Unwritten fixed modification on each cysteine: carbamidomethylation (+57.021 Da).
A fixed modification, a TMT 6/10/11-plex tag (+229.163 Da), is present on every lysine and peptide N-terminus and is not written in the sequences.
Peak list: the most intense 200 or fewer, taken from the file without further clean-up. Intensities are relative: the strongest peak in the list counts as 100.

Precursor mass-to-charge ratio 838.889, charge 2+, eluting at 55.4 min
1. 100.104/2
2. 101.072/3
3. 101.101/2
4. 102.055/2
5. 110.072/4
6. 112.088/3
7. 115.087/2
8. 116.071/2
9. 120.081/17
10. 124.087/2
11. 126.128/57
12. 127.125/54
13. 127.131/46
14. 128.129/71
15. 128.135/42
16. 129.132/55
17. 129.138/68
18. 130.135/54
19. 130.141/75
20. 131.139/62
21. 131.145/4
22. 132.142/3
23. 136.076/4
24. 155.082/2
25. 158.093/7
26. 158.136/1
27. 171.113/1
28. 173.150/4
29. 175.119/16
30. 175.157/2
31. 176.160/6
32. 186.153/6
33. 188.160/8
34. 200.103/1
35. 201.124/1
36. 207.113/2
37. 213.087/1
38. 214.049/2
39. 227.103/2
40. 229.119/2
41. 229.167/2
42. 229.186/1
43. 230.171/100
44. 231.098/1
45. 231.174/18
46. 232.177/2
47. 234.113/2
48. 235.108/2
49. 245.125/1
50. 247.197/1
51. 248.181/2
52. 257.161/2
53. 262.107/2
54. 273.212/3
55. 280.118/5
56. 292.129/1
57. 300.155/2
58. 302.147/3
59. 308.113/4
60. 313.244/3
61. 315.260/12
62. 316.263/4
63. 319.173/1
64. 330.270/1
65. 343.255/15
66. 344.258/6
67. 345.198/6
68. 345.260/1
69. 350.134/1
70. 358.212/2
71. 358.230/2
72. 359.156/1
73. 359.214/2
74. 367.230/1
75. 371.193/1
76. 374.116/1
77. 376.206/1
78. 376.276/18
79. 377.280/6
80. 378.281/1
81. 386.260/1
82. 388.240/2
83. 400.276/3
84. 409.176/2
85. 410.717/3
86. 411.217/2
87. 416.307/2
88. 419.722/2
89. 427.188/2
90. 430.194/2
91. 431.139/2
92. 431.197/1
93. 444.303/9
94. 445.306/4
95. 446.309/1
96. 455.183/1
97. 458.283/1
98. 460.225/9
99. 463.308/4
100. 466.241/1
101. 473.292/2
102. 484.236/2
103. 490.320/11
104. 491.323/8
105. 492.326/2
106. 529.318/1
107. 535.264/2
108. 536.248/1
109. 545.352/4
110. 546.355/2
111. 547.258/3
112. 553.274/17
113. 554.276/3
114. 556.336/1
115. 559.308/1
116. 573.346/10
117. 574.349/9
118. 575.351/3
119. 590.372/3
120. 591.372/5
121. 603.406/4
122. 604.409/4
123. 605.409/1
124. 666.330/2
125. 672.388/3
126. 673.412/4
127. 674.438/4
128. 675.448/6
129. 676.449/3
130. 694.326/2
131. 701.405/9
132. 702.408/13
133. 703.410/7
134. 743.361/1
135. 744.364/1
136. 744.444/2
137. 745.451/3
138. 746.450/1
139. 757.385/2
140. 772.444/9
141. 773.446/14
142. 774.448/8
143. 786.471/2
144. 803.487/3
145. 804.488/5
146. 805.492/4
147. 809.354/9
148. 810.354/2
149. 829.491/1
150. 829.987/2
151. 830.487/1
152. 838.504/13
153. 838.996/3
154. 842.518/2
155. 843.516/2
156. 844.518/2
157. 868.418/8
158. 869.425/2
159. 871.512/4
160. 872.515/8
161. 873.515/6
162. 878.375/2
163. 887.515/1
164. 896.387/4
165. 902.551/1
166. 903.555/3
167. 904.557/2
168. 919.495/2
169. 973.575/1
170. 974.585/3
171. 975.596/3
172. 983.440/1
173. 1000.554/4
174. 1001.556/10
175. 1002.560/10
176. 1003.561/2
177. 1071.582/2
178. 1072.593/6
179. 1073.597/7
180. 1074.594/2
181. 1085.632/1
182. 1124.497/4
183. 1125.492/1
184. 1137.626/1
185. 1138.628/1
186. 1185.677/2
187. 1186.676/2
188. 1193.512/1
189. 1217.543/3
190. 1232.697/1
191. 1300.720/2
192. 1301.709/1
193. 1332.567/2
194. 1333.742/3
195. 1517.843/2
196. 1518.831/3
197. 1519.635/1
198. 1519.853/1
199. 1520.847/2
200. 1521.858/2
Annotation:
175.119: y1 +R
319.173: y3 +GS
466.241: y4 +F
553.274: y5 +S
868.418: y8 +SLD
983.440: y9 +D
1217.543: y11 +SF
1332.567: y12 +D
345.198: b1 +D
460.225: b2 +D
547.258: b3 +S
694.326: b4 +F
809.354: b5 +D
896.387: b6 +S
1124.497: b8 +LD
158.093: y1-NH3
245.125: y2-NH3
302.147: y3-NH3
535.264: y5-H2O
536.248: y5-NH3
878.375: b6-H2O
1193.512: b9-H2O
666.330: a4
292.129: int(SFG)
350.134: int(DSF)
112.088: immonium R-NH3
120.081: immonium F
230.171: tag ion
126.128: reporter
127.125: reporter
127.131: reporter
128.129: reporter
128.135: reporter
129.132: reporter
129.138: reporter
130.135: reporter
130.141: reporter
131.139: reporter
131.145: reporter
132.142: reporter+i
231.174: tag ion+i
232.177: tag ion+2i
554.276: y5+i
810.354: b5+i
869.425: y8+i
1125.492: b8+i
Leading candidate: DDSFDSLDSFGSR - very strong, 99%
Modified residues: only the fixed ones
Elemental formula: C68[13C]4H106N17[15N]O28
Theoretical neutral mass: 1675.7528 Da
Matched intensity: 62%
Backbone bonds with an ion: 10 of 12
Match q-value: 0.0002
Species: Mus musculus
Observed mass: 1675.763 Da
Stretches of unproven order: L7-D8, G11-S12
Likely co-fragmented peptide: LTEQAVEAINK, charge 2, m/z 837.50; its peaks: y1 376.276, b2 444.303, y2 490.320, b3 573.346, y3 603.406, y4 674.438, b4 701.405, b5 772.444, y5 803.487, b6 871.512, y6 902.551, b7 1000.554

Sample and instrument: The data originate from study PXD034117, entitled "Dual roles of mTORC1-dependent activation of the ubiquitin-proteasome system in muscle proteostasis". Sample source (organism): Mus musculus. Cleaved with trypsin. The measurements were made on Q Exactive HF.